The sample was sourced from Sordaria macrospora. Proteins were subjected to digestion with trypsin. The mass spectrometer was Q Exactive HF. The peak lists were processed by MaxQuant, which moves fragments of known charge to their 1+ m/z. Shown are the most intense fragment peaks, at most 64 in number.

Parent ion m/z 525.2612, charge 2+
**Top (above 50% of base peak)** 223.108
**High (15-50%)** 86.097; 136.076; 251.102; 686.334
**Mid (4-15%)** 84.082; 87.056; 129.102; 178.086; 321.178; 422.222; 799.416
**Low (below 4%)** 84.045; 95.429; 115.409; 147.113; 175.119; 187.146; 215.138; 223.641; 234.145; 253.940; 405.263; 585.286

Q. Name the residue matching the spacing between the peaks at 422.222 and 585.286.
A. Measured gap 163.064 versus residue mass 163.063: a match to tyrosine (Y).

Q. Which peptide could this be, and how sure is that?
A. SYITYTSSK 99%

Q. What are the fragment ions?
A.
  84.082 immonium K-NH3
  86.097 immonium L/I
  129.102 y1-H2O
  136.076 immonium Y
  147.113 y1
  187.146 int(IT-CO)
  215.138 int(IT)
  223.108 a2
  234.145 y2
  251.102 b2
  321.178 y3
  422.222 y4
  585.286 y5
  686.334 y6
  799.416 y7

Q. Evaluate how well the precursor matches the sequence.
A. +0.1 ppm, based on a calculated m/z of 525.2611.

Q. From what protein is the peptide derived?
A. Uncharacterized protein (SMACR_04420, A0A8S8ZRA8), residues 171 to 179.